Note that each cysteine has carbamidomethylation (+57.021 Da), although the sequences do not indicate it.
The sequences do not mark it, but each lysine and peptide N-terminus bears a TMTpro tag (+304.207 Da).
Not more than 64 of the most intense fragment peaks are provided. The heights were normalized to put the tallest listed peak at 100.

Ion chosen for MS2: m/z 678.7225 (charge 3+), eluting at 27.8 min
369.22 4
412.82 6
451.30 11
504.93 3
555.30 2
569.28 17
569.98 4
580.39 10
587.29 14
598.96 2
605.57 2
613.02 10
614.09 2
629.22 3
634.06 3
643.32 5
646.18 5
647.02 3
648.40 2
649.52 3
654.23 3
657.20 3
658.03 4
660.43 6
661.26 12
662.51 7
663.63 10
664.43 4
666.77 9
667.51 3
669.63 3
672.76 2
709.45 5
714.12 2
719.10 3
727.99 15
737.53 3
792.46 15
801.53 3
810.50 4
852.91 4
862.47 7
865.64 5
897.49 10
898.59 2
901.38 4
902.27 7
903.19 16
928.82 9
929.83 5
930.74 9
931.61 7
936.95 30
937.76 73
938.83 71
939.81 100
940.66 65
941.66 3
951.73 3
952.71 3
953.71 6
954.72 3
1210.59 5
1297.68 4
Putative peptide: KSPSESTEEK - 99%
Formula: C69[13C]21H151N15[15N]6O30; Intensity explained: 17%; Bond coverage: 7 of 9; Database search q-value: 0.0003; Species: Homo sapiens; Neutral mass: 2033.146 Da
Annotated peaks:
- y1 +K, 451.30
- y2 +E, 580.39
- y4 +TE, 810.50
- y5 +S, 897.49
- y8 +PSE, 1210.59
- y9 +S, 1297.68
- y9(2+), 649.52
- b1 +K, 737.53
- b5(2+), 569.28
- b6(2+) +S, 613.02
- b7(2+) +T, 663.63
- b8(2+) +E, 727.99
- b9(2+) or y4-H2O, 792.46
- y5 iso1, 898.59

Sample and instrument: The specimen is from Homo sapiens. Protease for the digest: trypsin. Acquisition details: instrument Orbitrap Eclipse, fragmentation CID. Low-resolution MS/MS; allow 0.5 m/z on fragment masses.